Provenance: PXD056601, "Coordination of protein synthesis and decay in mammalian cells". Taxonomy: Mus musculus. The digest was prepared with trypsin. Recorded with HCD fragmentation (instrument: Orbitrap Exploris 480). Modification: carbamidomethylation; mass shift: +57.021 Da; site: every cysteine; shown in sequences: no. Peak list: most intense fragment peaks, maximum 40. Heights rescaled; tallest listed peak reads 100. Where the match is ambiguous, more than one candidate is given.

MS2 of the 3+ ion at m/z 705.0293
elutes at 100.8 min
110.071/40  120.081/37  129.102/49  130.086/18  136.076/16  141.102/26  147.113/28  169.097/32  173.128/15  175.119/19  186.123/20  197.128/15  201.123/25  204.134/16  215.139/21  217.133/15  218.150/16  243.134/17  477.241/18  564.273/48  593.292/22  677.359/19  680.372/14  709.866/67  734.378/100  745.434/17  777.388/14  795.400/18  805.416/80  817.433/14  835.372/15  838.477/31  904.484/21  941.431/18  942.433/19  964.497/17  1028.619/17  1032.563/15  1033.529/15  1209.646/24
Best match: LGTHEGLSPTPFMNSNLIGK
ID confidence: 60%
Close rivals: nothing close
Observed mass: 2112.066 Da
Assigned peaks:
129.102: y1-18
110.071: immonium H
120.081: immonium F
147.113: y1
186.123: y2-18
130.086: y1-17
795.400: b8
745.434: y7
204.134: y2
777.388: b8-18
Likely also present: NKPLNSLALEEVAGLSSQSR, charge 3, m/z 705.05; its peaks: y1 175.119, y4 477.241, y5 564.273, y6 677.359, y7 734.378, y8 805.416, b8 838.477, y9 904.484, y10 1033.529, b11 1209.646